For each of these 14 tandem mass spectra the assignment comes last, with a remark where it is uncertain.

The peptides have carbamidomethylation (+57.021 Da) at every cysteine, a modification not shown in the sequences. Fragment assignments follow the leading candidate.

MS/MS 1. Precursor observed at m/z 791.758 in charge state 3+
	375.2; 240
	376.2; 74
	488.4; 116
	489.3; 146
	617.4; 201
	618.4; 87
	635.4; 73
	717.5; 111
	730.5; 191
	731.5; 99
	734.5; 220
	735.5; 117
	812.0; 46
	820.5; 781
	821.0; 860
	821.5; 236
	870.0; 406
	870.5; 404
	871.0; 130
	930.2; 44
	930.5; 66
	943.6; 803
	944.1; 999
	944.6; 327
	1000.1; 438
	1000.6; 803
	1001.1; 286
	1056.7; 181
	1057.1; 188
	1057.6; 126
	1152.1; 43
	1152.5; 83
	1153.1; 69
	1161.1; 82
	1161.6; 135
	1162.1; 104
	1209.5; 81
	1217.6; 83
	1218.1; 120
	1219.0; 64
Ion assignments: 375.2 [b3] | 376.2 [b3 isotope] | 488.4 [b4] | 617.4 [b5-H2O] | 635.4 [b5] | 717.5 [b6-NH3] | 734.5 [b6] | 735.5 [b6 isotope] | 820.5 [y15(2+)] | 870.0 [y16(2+)] | 943.6 [y17(2+)] | 1000.1 [y18(2+)] | 1056.7 [y19(2+)]
Possible sequences:
* NFLLFVPNIPAEVFEGRDPAK | 0.90
PTMs: none
Chemical formula: C112H169N27O30
Theoretical neutral mass: 2372.2529 Da
Bond coverage: 5 of 20

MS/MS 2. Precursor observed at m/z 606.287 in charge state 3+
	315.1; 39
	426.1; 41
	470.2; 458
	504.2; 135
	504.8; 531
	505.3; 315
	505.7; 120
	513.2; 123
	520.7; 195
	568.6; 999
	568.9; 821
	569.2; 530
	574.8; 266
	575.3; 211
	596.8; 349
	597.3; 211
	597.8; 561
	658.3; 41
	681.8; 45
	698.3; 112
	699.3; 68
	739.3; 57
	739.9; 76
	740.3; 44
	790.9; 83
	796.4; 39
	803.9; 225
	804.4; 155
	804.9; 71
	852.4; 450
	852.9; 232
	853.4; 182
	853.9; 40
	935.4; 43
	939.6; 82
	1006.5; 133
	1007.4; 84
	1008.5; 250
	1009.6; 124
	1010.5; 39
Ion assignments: 426.1 [y3] | 513.2 [y4] | 568.6 [y15(3+)] | 681.8 [y12(2+)] | 698.3 [y6] | 739.3 [y13(2+)] | 803.9 [y14(2+)] | 852.4 [y15(2+)] | 935.4 [b8] | 1006.5 [b9] | 1007.4 [b9 isotope]
Possible sequences:
* IPEDTSEYAINASNHR | 0.90
PTMs: none
Chemical formula: C76H117N23O29
Theoretical neutral mass: 1815.8388 Da
Bond coverage: 9 of 15
Organism: Acidithiobacillus caldus

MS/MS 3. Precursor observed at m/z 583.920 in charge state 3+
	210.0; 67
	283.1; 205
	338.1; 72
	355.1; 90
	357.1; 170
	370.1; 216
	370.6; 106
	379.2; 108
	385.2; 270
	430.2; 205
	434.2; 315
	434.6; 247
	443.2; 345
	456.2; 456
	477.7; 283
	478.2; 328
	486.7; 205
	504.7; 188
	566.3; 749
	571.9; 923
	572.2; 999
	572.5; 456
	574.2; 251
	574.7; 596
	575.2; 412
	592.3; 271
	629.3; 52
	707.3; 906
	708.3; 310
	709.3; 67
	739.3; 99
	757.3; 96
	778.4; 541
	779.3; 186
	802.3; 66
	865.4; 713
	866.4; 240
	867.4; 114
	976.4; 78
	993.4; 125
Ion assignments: 379.2 [b6(2+)] | 434.2 [b7-H2O(2+)] | 443.2 [b7(2+)] | 477.7 [b8-H2O(2+)] | 486.7 [b8(2+)] | 574.2 [y5-H2O] | 592.3 [y5] | 629.3 [b5] | 707.3 [y6] | 708.3 [y6 isotope] | 739.3 [b6-H2O] | 757.3 [b6] | 778.4 [y7] | 779.3 [y7 isotope] | 865.4 [y8] | 866.4 [y8 isotope] | 976.4 [y9-NH3] | 993.4 [y9]
Possible sequences:
* ENRDNQQSADGMQEK | 0.99
PTMs: none
Chemical formula: C66H108N24O30S
Theoretical neutral mass: 1748.7384 Da
Bond coverage: 6 of 14
Organism: Acidithiobacillus caldus

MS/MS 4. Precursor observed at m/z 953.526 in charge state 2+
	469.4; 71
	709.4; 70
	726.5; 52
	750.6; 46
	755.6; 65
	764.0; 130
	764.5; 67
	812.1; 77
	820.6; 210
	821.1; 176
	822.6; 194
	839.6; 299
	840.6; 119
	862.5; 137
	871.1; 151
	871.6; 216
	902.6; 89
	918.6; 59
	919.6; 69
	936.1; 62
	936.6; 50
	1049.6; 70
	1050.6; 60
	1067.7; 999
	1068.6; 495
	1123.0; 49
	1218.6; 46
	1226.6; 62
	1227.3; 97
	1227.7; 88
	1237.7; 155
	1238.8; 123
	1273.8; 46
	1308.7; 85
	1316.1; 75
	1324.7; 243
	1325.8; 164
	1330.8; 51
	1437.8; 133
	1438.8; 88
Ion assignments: 469.4 [b4] | 709.4 [b7-NH3] | 726.5 [b7] | 764.0 [b15(2+)] | 820.6 [b16(2+)] | 822.6 [b8-NH3] | 839.6 [b8] | 840.6 [b8 isotope] | 871.1 [b17(2+)] | 918.6 [b9-H2O] | 919.6 [b9-NH3] | 936.6 [b9] | 1049.6 [y10-H2O] | 1050.6 [y10-H2O isotope] | 1067.7 [y10] | 1068.6 [y10 isotope] | 1237.7 [y12] | 1238.8 [y12 isotope] | 1273.8 [b12] | 1324.7 [y13] | 1325.8 [y13 isotope] | 1330.8 [b13] | 1437.8 [y14] | 1438.8 [y14 isotope]
Possible sequences:
* IQNILSGLPEHAGPVLTF | 0.99
PTMs: none
Chemical formula: C88H140N22O25
Theoretical neutral mass: 1905.0360 Da
Bond coverage: 11 of 17
Organism: Acidithiobacillus caldus

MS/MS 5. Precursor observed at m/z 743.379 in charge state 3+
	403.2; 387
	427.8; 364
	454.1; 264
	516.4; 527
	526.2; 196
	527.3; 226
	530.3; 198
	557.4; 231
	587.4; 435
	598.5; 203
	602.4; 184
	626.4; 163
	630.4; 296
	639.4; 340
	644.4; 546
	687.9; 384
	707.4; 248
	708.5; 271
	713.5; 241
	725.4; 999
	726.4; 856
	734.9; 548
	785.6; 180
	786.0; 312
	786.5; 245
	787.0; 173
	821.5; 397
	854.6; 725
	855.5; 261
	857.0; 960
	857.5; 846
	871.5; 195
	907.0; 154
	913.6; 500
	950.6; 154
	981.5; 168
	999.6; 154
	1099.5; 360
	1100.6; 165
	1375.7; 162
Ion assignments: 403.2 [y3] | 427.8 [y8(2+)] | 516.4 [y4] | 587.4 [y5] | 598.5 [b6] | 644.4 [b13(2+)] | 687.9 [b14(2+)] | 786.0 [b16(2+)] | 786.5 [b8] | 821.5 [b17(2+)] | 854.6 [y8] | 855.5 [y8 isotope] | 857.0 [b18(2+)] | 913.6 [b19(2+)] | 981.5 [y10-NH3] | 1099.5 [b11] | 1100.6 [b11 isotope]
Possible sequences:
* LGDLAQGMEALMGSPVAALPMR | 0.90
PTMs: none
Chemical formula: C95H162N26O29S3
Theoretical neutral mass: 2227.1163 Da
Bond coverage: 9 of 21
Organism: Acidithiobacillus caldus

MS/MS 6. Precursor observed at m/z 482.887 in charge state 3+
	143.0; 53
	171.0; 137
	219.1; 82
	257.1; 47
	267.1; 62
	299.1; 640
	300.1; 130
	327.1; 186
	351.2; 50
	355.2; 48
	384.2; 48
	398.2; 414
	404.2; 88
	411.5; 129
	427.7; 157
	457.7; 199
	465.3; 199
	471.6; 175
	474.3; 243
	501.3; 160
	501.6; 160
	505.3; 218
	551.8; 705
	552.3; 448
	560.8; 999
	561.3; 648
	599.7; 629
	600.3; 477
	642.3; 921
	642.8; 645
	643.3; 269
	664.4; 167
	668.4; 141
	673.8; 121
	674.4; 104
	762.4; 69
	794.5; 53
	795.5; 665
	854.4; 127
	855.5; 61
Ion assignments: 299.1 [a2] | 327.1 [b2] | 404.2 [y3] | 427.7 [y6(2+)] | 471.6 [b6(2+)] | 505.3 [y4] | 560.8 [y8(2+)] | 642.3 [y9(2+)] | 668.4 [y5] | 854.4 [y6] | 855.5 [y6 isotope]
Possible sequences:
* YYEHWYTWAK | 0.99
PTMs: none
Chemical formula: C73H87N15O17
Theoretical neutral mass: 1445.6404 Da
Bond coverage: 6 of 9
Organism: Acidithiobacillus caldus

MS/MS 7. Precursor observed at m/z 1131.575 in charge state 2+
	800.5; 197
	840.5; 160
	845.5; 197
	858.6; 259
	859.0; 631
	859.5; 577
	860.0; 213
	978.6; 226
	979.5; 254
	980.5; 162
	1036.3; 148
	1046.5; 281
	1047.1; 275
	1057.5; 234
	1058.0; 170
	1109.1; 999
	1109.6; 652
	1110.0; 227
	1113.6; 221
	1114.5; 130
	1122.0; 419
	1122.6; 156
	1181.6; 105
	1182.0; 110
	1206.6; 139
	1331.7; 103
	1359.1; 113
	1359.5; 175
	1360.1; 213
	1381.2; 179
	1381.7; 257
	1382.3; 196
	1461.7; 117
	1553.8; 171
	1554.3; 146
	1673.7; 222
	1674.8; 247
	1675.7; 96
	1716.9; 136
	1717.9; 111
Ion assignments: 840.5 [y15(2+)] | 845.5 [y7] | 1046.5 [y19(2+)] | 1122.6 [p-H2O(2+)]
Possible sequences:
* GLPISDSEGFVVTDVTMRNPK | 0.60

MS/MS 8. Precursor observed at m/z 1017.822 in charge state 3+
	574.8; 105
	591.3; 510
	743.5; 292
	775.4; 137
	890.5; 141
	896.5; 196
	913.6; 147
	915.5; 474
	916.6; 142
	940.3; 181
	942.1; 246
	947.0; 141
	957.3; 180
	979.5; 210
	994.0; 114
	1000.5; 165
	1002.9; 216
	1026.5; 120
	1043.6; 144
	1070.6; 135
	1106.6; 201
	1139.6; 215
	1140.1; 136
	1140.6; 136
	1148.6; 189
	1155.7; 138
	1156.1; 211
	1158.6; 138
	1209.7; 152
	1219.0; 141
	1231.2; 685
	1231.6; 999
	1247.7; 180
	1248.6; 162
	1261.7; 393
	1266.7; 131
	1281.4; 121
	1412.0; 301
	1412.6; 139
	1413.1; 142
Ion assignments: 591.3 [y5] | 775.4 [b7-H2O] | 915.5 [y8] | 916.6 [y8 isotope] | 979.5 [b8] | 1026.5 [y9-NH3] | 1043.6 [y9] | 1231.2 [b23(2+)] | 1247.7 [y11] | 1248.6 [y11 isotope]
Possible sequences:
* SYGLPFQWPAAVEAESAGFQPQVPESMK | 0.60

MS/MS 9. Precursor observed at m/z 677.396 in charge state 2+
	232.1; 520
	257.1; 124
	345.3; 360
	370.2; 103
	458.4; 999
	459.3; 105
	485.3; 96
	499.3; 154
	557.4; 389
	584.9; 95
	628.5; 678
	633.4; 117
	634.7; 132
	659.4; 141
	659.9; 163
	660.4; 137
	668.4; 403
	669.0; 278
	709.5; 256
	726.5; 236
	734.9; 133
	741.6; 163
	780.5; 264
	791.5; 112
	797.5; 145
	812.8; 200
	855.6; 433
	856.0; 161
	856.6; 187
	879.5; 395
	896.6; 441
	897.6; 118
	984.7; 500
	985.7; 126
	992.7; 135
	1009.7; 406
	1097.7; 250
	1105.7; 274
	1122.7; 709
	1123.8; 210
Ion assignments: 232.1 [y2] | 257.1 [b3] | 345.3 [y3] | 370.2 [b4] | 458.4 [y4] | 459.3 [y4 isotope] | 499.3 [b5] | 557.4 [y5] | 584.9 [y11(2+)] | 628.5 [y6] | 668.4 [p-H2O(2+)] | 709.5 [b7-NH3] | 726.5 [b7] | 741.6 [y7] | 780.5 [b8-NH3] | 797.5 [b8] | 855.6 [y8] | 879.5 [b9-NH3] | 896.6 [b9] | 897.6 [b9 isotope] | 984.7 [y9] | 985.7 [y9 isotope] | 992.7 [b10-NH3] | 1009.7 [b10] | 1097.7 [y10] | 1105.7 [b11-NH3] | 1122.7 [b11] | 1123.8 [b11 isotope]
Possible sequences:
* ANALENLAVLIGR | 0.99
PTMs: none
Chemical formula: C59H104N18O18
Theoretical neutral mass: 1352.7776 Da
Bond coverage: 10 of 12
Organism: Acidithiobacillus caldus

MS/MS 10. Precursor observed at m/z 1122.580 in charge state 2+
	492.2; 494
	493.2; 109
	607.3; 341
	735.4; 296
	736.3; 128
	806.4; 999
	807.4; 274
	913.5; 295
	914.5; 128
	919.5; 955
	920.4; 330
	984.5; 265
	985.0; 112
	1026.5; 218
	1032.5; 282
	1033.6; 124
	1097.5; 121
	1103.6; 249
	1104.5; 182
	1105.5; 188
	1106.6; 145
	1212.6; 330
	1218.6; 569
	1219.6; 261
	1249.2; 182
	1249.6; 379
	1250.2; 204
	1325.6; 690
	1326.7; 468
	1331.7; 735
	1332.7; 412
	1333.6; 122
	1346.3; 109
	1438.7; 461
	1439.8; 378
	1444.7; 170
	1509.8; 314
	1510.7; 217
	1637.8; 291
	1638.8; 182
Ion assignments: 492.2 [y4] | 493.2 [y4 isotope] | 607.3 [y5] | 735.4 [y6] | 736.3 [y6 isotope] | 806.4 [y7] | 807.4 [y7 isotope] | 913.5 [b9] | 914.5 [b9 isotope] | 919.5 [y8] | 920.4 [y8 isotope] | 1026.5 [b10] | 1032.5 [y9] | 1033.6 [y9 isotope] | 1103.6 [y10] | 1104.5 [y10 isotope] | 1212.6 [b12] | 1218.6 [y11] | 1219.6 [y11 isotope] | 1325.6 [b13] | 1326.7 [b13 isotope] | 1331.7 [y12] | 1332.7 [y12 isotope] | 1438.7 [b14] | 1439.8 [b14 isotope] | 1444.7 [y13] | 1509.8 [b15] | 1510.7 [b15 isotope] | 1637.8 [b16] | 1638.8 [b16 isotope]
Possible sequences:
* VADQISDAILDAILAQDPYGR | 0.99
PTMs: none
Chemical formula: C98H158N26O34
Theoretical neutral mass: 2243.1434 Da
Bond coverage: 10 of 20

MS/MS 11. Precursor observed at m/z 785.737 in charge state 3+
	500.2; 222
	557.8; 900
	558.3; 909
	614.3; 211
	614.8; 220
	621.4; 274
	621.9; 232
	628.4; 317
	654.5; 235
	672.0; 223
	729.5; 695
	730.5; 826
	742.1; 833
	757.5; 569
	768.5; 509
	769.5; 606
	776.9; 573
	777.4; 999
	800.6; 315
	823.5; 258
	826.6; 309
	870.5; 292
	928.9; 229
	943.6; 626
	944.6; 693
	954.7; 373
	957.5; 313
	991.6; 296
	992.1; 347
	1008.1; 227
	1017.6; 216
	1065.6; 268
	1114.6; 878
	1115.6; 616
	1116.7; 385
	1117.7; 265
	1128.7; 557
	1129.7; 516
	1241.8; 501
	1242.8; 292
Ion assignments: 500.2 [y5] | 557.8 [y10(2+)] | 614.8 [y11(2+)] | 621.4 [b13(2+)] | 628.4 [y6] | 757.5 [y7] | 826.6 [b9-H2O] | 870.5 [y8] | 928.9 [b18(2+)] | 943.6 [b10] | 1017.6 [y9] | 1114.6 [y10] | 1115.6 [y10 isotope] | 1128.7 [b12] | 1241.8 [b13] | 1242.8 [b13 isotope]
Possible sequences:
* GIGGFGLEIVGQLPFLEQGTAHD | 0.90
PTMs: none
Chemical formula: C107H163N27O33
Theoretical neutral mass: 2354.1907 Da
Bond coverage: 8 of 22
Organism: Acidithiobacillus caldus

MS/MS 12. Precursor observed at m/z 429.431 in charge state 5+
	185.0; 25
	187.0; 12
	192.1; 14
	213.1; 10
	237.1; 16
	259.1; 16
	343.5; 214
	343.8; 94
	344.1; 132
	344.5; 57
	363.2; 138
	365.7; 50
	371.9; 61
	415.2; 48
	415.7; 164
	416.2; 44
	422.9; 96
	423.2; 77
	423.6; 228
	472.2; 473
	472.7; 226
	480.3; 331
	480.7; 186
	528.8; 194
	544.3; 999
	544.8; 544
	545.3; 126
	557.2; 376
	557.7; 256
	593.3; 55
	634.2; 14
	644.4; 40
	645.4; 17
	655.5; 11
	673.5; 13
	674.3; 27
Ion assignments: 415.7 [y7(2+)] | 423.6 [b9(2+)] | 472.2 [b10(2+)] | 480.3 [y8(2+)] | 528.8 [b11(2+)] | 544.3 [y10(2+)] | 557.2 [b12(2+)]
Possible sequences:
* AGTHDVHGAPLGAEEIALTRK | 0.90
PTMs: none
Chemical formula: C92H151N29O30
Theoretical neutral mass: 2142.1182 Da
Bond coverage: 6 of 20
Organism: Acidithiobacillus caldus

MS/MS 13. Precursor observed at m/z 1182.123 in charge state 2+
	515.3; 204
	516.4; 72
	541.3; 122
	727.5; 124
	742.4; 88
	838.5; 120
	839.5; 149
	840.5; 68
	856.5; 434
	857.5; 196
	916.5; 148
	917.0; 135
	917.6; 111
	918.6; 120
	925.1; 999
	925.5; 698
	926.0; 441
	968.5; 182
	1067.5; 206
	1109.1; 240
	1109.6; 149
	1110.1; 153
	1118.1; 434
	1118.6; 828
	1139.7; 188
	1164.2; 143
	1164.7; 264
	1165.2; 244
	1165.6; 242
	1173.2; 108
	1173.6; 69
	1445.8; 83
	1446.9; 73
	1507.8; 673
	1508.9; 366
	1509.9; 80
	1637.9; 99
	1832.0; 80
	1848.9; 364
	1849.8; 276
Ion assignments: 515.3 [y5] | 516.4 [y5 isotope] | 541.3 [b4] | 727.5 [y7] | 838.5 [b7-H2O] | 839.5 [b7-NH3] | 840.5 [b7-NH3 isotope] | 856.5 [b7] | 857.5 [b7 isotope] | 925.1 [b18(2+)] | 968.5 [y10] | 1067.5 [y11] | 1109.1 [b22(2+)] | 1173.2 [p-H2O(2+)] | 1507.8 [y16] | 1508.9 [y16 isotope] | 1832.0 [b18-NH3] | 1848.9 [b18] | 1849.8 [b18 isotope]
Possible sequences:
* RIRDEADNGAPTVVAAPDSPLAK | 0.90
PTMs: none
Chemical formula: C100H167N31O35
Theoretical neutral mass: 2362.2241 Da
Bond coverage: 7 of 22

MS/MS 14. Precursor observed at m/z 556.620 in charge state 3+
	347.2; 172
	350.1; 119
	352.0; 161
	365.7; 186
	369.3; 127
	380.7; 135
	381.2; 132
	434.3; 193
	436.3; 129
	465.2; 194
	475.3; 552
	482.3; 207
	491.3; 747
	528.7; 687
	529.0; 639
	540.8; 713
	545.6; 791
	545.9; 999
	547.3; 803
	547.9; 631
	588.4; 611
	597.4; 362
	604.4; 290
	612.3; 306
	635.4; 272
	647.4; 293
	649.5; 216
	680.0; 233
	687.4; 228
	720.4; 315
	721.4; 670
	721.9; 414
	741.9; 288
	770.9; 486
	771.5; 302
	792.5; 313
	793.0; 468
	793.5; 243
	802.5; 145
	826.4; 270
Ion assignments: 347.2 [y3] | 369.3 [b7(2+) or a4] | 465.2 [b13(3+)] | 475.3 [y4] | 482.3 [b9-H2O(2+)] | 491.3 [b9(2+)] | 540.8 [b10(2+)] | 588.4 [y5] | 597.4 [b11(2+)] | 680.0 [y12(2+)] | 687.4 [y6] | 802.5 [y7]
Possible sequences:
* GDHSRLAEDVLQATR | 0.99
PTMs: none
Chemical formula: C68H114N24O25
Theoretical neutral mass: 1666.8387 Da
Bond coverage: 7 of 14
Organism: Acidithiobacillus caldus

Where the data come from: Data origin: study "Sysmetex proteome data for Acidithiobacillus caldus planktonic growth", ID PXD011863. The biological material was derived from Acidithiobacillus caldus. The digestion used trypsin. Spectra were acquired on LTQ Orbitrap Elite. MS2 resolution: low (0.5 m/z tolerance).